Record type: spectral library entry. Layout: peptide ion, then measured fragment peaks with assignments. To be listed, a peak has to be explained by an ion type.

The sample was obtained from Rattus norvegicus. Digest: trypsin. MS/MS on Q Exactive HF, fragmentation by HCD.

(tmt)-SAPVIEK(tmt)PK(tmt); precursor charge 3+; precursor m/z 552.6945
102.056 12 immonium E
230.170 100 tag ion
317.204 12 b1+
376.277 43 y1+
388.239 44 b2+
415.798 27 y3++
473.333 56 y2+
480.321 15 y4++
584.364 14 b4+
592.381 37 b7++
634.923 48 y7++
Posterior probability: 99%

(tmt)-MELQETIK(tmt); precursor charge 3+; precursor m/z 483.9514
101.071 14 immonium Q
102.056 15 immonium E
230.171 40 tag ion
361.211 7 b1+
376.276 100 y1+
462.260 3 a2+
489.360 38 y2+
490.254 48 b2+
575.346 6 a3+
590.408 19 y3+
603.337 33 b3+
701.440 5 y4-H2O+
719.452 13 y4+
731.397 19 b4+
860.440 8 b5+
943.482 4 b6-H2O+
Posterior probability: 99%

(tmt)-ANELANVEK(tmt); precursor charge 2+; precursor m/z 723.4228
230.170 100 tag ion
273.212 10 a1+
301.208 10 b1+
376.276 47 y1+
505.321 8 y2+
544.294 11 b3+
657.378 6 b4+
714.901 23 p-NH3++
718.428 5 y4+
789.477 8 y5+
902.555 8 y6+
941.527 6 b7+
Posterior probability: 99%

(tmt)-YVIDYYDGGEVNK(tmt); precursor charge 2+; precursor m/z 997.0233
136.075 4 immonium Y
230.170 70 tag ion
365.240 11 a1+
376.275 34 y1+
393.234 52 b1+
464.309 12 a2+
490.318 30 y2+
492.302 59 b2+
589.389 20 y3+
605.387 37 b3+
718.428 7 y4+
720.415 100 b4+
775.454 7 y5+
832.474 75 y6+
883.477 24 b5+
947.500 21 y7+
988.013 14 p-H2O++
988.502 18 p-NH3++
1018.546 4 a6+
1046.548 11 b6+
1110.561 23 y8+
1161.566 47 b7+
1218.573 5 b8+
1273.631 47 y9+
1388.652 28 y10+
1404.666 12 b10+
1501.732 24 y11+
1600.818 13 y12+
Posterior probability: 99%

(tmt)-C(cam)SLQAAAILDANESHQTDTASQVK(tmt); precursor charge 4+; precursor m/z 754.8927
101.071 12 immonium Q
110.072 22 immonium H
216.098 12 internal SQ
230.171 20 tag ion
376.276 100 y1+
475.345 67 y2+
477.234 6 b2+
586.382 9 y3-NH3+
590.320 15 b3+
603.404 23 y3+
690.438 37 y4+
718.378 22 b4+
719.702 10 y18+++
761.475 9 y5+
789.414 27 b5+
872.939 7 y14++
921.934 8 y15-NH3++
930.457 22 y15++
931.485 68 b7+
969.988 7 b16++
978.493 11 y16-NH3++
986.997 20 y16++
1043.536 8 y17++
1044.565 17 b8+
1078.026 10 b18++
1119.533 7 b19-H2O++
Posterior probability: 99%